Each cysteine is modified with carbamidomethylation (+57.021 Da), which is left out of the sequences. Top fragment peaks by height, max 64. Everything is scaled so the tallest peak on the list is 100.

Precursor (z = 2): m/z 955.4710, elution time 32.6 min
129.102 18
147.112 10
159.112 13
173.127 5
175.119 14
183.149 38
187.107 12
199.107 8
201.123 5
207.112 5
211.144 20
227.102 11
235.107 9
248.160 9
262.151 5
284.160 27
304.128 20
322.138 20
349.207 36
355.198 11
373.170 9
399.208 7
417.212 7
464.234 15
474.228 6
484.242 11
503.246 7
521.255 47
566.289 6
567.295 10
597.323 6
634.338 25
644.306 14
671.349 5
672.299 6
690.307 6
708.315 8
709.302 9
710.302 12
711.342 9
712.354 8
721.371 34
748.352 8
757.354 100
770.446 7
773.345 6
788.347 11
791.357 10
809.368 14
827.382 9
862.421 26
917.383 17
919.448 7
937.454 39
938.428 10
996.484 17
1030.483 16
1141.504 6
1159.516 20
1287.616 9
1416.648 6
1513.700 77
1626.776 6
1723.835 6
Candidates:
#1 SVPIPEKEIECTQHSR (prob. 99%)
Monoisotopic mass: 1908.9364 Da
Explained intensity: 50%
Backbone bonds with an ion: 12 of 15
Source protein: Serine/threonine-protein kinase 31 (Stk31, Q99MW1)
Ions assigned: 159.11 a(2); 175.12 y(1); 183.15 internal PI-CO; 187.11 b(2); 199.11 internal PE-CO; 211.14 internal PI; 227.10 internal PE; 262.15 y(2); 284.16 b(3); 355.20 internal PEK; 399.21 y(3); 597.32 internal PEKEI; 644.31 y(10)++; 748.35 y(12)-H2O++; 757.35 y(12)++; 788.35 y(6); 862.42 y(14)++; 917.38 y(7); 1030.48 y(8); 1141.50 y(9)-H2O; 1159.52 y(9); 1287.62 y(10); 1416.65 y(11); 1513.70 y(12); 1626.78 y(13); 1723.84 y(14)

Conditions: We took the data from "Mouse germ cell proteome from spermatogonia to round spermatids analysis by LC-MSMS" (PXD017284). Source organism: Mus musculus. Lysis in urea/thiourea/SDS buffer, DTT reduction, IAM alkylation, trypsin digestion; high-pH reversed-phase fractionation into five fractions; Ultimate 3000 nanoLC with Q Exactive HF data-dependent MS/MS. Protease used: trypsin. Instrument used: Q Exactive HF. Fragmentation used: HCD.